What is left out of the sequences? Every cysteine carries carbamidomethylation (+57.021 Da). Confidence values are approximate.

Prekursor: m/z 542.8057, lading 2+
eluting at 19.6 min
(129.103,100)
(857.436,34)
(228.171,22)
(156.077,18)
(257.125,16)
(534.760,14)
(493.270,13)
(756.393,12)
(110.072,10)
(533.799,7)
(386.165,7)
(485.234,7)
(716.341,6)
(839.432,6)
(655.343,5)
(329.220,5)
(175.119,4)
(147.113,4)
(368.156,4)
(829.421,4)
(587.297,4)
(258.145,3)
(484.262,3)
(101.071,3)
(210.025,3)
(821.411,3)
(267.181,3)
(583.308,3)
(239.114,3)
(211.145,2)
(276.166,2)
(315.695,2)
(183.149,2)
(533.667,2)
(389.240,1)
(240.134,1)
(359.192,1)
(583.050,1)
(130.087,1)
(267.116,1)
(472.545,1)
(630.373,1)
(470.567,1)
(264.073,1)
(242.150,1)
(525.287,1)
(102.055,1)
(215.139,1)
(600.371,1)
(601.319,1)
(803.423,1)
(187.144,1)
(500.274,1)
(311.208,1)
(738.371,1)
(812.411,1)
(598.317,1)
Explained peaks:
ion	m/z
y1 +H	156.077
y2 +T	257.125
y3 +E	386.165
y4 +V	485.234
y5 +I	598.317
y6 +G	655.343
y7 +T	756.393
y8 +T	857.436
y9++ +K	493.270
b2 +VK	228.171
b3 +T	329.220
b6 +TGI	600.371
y2-H2O	239.114
y3-H2O	368.156
y7-H2O	738.371
y8-H2O	839.432
y9-H2O++	484.262
b2-NH3	211.145
b3-H2O	311.208
parent-H2O++	533.799
imm E	102.055
imm H	110.072
Likeliest peptide: VKTTGIVETH 99%
Calculated mass: 1083.5924 Da
Explained intensity: 49%
Cleavages seen: 9 of 9

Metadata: The sample was obtained from Homo sapiens. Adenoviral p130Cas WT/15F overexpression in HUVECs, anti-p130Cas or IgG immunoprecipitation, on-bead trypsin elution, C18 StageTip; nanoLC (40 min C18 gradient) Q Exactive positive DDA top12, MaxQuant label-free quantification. The sample: strain: HUVEC; material: endothelial cell lysate immunoprecipitate; treatment: VEGF; time: 60 min; extract: control IP (mouse IgG); method: nanoLC-MS/MS Q Exactive, label-free DDA. Which fragmentation method? HCD.